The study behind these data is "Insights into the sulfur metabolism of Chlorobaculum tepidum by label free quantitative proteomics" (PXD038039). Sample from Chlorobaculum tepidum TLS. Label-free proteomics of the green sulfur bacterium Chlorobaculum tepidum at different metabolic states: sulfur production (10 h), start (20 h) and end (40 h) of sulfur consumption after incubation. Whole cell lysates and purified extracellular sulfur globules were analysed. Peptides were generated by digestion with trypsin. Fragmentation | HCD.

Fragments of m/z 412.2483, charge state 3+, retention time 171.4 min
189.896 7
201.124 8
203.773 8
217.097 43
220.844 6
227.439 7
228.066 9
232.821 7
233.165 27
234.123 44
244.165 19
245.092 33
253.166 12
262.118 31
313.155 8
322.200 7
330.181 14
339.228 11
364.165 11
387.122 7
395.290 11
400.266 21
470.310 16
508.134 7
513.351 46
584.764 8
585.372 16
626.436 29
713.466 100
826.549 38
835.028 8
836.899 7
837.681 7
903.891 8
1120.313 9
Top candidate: FNFLSLLRPK
Match confidence: confident
Modified residues: none | Calculated monoisotopic mass: 1233.7234 Da | Mass error: -0.2 ppm | Share of listed intensity explained: 59% | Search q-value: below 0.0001 | Protein: Translocation and assembly module TamB C-terminal domain-containing protein (CT0208, Q8KFW2) | Organism: Chlorobaculum tepidum | Measured neutral mass: 1233.723 Da | Residues the ladder does not order: F1-N2, P9-K10
Peak assignments: internal-LS at 201.12 | a2 at 234.12 | y2 at 244.17 | b2-NH3 at 245.09 | b2 at 262.12 | y3 at 400.27 | internal-SLLR at 470.31 | y4 at 513.35 | y5 at 626.44 | y6 at 713.47 | y7 at 826.55